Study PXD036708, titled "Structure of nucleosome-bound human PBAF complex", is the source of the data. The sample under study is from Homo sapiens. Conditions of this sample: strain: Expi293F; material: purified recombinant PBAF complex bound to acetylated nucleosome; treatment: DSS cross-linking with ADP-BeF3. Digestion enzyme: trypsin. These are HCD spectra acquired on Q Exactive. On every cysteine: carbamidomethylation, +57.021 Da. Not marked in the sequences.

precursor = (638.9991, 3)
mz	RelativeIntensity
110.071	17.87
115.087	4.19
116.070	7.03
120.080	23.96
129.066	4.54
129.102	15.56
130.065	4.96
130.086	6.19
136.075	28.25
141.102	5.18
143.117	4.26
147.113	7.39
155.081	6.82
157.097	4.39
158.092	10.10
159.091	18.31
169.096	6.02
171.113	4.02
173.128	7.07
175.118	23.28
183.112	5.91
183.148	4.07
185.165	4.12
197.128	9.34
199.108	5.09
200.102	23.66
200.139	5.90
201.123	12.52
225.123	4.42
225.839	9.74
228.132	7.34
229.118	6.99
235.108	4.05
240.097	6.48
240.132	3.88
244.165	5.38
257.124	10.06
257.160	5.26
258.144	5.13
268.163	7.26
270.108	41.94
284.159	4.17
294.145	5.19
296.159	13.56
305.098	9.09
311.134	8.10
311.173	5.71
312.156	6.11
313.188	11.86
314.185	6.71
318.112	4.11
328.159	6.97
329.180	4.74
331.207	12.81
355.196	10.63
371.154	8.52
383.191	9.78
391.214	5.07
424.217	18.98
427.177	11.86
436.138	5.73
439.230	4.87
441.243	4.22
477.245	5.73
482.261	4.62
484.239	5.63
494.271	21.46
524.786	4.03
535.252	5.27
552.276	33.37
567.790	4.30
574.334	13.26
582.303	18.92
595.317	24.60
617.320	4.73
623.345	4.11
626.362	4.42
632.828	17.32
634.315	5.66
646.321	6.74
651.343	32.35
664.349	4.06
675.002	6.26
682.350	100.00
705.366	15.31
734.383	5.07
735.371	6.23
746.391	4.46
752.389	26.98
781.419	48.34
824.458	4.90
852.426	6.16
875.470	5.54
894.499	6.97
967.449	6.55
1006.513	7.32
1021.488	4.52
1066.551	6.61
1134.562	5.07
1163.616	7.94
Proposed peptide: [Glu->pyro-Glu]-ELAQQVTPGDIVSTYGVR
Confidence in the match: 0.70
Not ruled out: none found
Fragment ions:
129.10: internal GV-CO
136.08: imm. Y
155.08: internal PG
157.10: internal GV
158.09: y1-NH3+
171.11: internal TP-CO
173.13: internal VT-CO
175.12: y1+
183.11: internal VT-H2O
197.13: a2+
199.11: internal TP
200.10: internal AQ
200.14: internal QV-CO
201.12: internal VT
225.12: b2+
228.13: internal QV
229.12: internal DI
257.12: internal QQ
257.16: y2-NH3+
268.16: a3+
270.11: internal PGD
296.16: b3+
313.19: internal LAQ
328.16: internal AQQ
329.18: internal QVT
331.21: y3+
355.20: internal VTPG
371.15: internal TPGD
383.19: internal PGDI
391.21: y7++
424.22: b4+
441.24: internal LAQQ
477.25: y4-NH3+
482.26: internal PGDIV
494.27: y4+
535.25: b5-NH3+
552.28: b5+
582.30: y11++
595.32: y5+
623.35: a6+
632.83: y12++
634.32: b6-NH3+
651.34: b6+
682.35: y6+
734.38: b7-H2O+
735.37: b7-NH3+
746.39: y14++
752.39: b7+
781.42: y7+
894.50: y8+
1021.49: b10+
1066.55: y10+